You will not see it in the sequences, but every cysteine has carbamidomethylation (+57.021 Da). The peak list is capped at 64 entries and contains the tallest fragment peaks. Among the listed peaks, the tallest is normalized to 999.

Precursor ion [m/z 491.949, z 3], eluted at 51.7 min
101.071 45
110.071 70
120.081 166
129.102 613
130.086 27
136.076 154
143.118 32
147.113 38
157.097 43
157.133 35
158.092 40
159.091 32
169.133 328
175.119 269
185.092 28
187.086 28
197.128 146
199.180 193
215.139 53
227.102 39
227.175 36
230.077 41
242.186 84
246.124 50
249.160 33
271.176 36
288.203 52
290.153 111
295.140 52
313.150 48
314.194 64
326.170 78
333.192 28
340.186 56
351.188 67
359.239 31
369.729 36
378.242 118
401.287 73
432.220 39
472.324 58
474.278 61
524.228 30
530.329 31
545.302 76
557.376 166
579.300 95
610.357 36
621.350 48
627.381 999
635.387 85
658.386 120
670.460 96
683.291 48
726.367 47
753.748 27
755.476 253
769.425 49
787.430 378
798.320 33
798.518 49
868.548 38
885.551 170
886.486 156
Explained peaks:
| m/z | ion |
|---|---|
| 110.071 | immonium H |
| 120.081 | immonium F |
| 136.076 | immonium Y |
| 158.092 | y1-NH3 |
| 175.119 | y1 |
| 271.176 | y2-NH3 |
| 288.203 | y2 |
| 290.153 | b5 2+ |
| 351.188 | b3 |
| 359.239 | y3 |
| 472.324 | y4 |
| 579.300 | b5 |
| 635.387 | y5 |
| 726.367 | b6 |
Proposed peptide: RGHIDFIYLALR
Confidence in the match: firm, 99%
PTMs: none; Molecular formula: C69H108N20O16; Calculated monoisotopic mass: 1472.8252 Da; Species: Homo sapiens; Neutral mass: 1472.825 Da; Stretches of unproven order: R1-H3, I4-D5

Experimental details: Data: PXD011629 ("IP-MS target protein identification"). Sample details: material: SDS-PAGE gel band of immunoprecipitate; treatment: immunoprecipitation with monoclonal antibody; extract: antibody pull-down, in-gel digest. Protease used: trypsin. How were the ions fragmented? By HCD.